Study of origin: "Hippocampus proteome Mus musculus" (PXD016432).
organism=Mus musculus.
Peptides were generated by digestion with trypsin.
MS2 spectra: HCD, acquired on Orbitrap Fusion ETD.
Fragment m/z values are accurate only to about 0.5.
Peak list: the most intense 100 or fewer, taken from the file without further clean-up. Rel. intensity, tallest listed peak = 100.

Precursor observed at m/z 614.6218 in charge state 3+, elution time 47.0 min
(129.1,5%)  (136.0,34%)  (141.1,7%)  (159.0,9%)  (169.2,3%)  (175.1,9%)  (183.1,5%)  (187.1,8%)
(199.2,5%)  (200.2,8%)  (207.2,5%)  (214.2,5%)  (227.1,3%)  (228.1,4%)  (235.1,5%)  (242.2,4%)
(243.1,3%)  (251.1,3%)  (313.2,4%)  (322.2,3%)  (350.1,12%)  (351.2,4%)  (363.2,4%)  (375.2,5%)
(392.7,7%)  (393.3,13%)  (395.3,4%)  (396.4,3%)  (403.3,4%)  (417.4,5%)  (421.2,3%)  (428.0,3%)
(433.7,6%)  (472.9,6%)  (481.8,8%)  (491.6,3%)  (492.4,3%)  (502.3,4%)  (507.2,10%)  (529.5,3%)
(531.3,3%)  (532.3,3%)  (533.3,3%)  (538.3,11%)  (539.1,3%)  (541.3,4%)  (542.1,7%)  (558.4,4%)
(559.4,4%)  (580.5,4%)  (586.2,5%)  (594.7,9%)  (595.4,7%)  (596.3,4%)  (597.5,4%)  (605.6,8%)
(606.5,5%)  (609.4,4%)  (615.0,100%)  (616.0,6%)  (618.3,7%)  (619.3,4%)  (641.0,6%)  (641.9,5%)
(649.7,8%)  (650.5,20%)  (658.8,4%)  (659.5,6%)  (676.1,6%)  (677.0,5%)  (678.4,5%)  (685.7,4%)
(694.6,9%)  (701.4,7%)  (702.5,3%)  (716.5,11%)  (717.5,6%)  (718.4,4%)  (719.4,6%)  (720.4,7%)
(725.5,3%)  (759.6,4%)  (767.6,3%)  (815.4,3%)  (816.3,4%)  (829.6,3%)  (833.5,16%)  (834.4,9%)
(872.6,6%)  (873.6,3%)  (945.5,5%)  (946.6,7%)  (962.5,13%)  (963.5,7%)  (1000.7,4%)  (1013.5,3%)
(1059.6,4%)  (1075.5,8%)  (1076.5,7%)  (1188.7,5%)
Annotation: nothing assigned
Suggested sequence: no reliable match